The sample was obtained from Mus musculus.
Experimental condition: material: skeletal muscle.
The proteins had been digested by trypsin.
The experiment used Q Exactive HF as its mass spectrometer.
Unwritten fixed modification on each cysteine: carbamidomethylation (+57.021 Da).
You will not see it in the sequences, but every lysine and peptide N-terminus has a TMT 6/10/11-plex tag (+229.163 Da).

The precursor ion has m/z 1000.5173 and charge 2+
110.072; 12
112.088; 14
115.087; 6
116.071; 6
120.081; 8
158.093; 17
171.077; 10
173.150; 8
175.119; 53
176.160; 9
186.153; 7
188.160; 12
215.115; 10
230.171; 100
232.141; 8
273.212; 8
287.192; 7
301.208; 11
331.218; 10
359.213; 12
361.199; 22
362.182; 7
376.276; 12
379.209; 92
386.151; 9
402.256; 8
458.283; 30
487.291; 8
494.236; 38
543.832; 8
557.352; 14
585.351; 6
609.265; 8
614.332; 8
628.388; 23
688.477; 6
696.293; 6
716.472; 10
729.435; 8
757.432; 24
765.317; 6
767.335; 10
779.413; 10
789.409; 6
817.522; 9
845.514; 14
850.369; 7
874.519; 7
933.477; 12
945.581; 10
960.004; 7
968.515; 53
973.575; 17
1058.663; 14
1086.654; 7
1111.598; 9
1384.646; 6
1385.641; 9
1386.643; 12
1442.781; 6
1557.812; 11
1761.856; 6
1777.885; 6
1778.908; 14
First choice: EKEQLM[Oxidation]ASDDFGR (0.99)
Modifications: oxidation on M6
Elemental formula: C79[13C]8H140N20[15N]2O29S
Explained intensity: 61%
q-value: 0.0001
Protein: Spectrin alpha chain, non-erythrocytic 1 (Sptan1, P16546)
Protein positions: 273-285
Measured neutral mass: 1999.020 Da
Annotation:
- 112.088: Imm-R-NH3
- 120.081: Imm-F
- 158.093: y1-NH3
- 175.119: y1
- 215.115: y2-NH3
- 230.171: whole tag
- 232.141: y2
- 331.218: a1
- 359.213: b1
- 361.199: y3-H2O
- 362.182: y3-NH3
- 379.209: y3
- 494.236: y4
- 609.265: y5
- 688.477: a2
- 696.293: y6
- 716.472: b2
- 767.335: y7
- 817.522: a3
- 845.514: b3
- 850.369: y8-CH4SO
- 945.581: a4
- 968.515: precursor-CH4SO++
- 973.575: b4
- 1058.663: a5
- 1086.654: b5
- 1557.812: b10-CH4SO